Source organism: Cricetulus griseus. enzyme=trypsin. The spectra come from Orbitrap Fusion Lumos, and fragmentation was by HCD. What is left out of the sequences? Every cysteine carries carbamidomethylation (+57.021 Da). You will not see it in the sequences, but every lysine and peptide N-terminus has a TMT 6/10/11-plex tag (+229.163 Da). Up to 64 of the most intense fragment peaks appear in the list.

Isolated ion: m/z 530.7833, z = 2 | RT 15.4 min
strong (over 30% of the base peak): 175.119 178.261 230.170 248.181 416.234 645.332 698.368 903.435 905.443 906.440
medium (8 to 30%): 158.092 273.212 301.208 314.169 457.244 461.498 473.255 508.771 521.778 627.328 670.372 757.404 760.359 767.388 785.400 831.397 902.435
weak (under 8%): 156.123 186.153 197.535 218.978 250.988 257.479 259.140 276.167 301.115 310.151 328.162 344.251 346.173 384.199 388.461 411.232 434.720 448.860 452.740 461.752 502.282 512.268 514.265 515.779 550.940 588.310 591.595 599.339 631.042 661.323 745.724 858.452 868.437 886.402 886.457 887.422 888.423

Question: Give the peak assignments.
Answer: {"y1 +R": 175.12, "y2 +T": 276.17, "y6": 588.31, "y7 +G": 645.33, "y8 +D": 760.36, "b1 +A": 301.21, "b2 +D": 416.23, "b3 +G": 473.26, "b5 +GP": 627.33, "b6 +A": 698.37, "b7 +S": 785.40, "y1-NH3": 158.09, "y2-NH3": 259.14, "y3-NH3": 346.17, "y5-NH3": 514.27, "b4-H2O": 512.27, "b7-H2O": 767.39, "b8-H2O": 868.44, "a1": 273.21, "a5": 599.34, "a6": 670.37, "a7": 757.40, "precursor-H2O^2": 521.78, "whole tag": 230.17}

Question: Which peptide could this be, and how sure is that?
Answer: ADGGPASTR - secure, 99%

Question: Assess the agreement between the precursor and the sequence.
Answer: theoretical_mz=530.7829; error=+0.8 ppm.

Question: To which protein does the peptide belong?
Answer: Solute carrier family 15 member 4 (Slc15a4, A0A8C2QG53), residues 569 to 577; the same sequence is also encoded elsewhere (other genes: 1).

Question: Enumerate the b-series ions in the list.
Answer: b1, b2, b3, b5, b6 and b7.

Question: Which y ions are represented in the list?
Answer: y1, y2, y6, y7 and y8.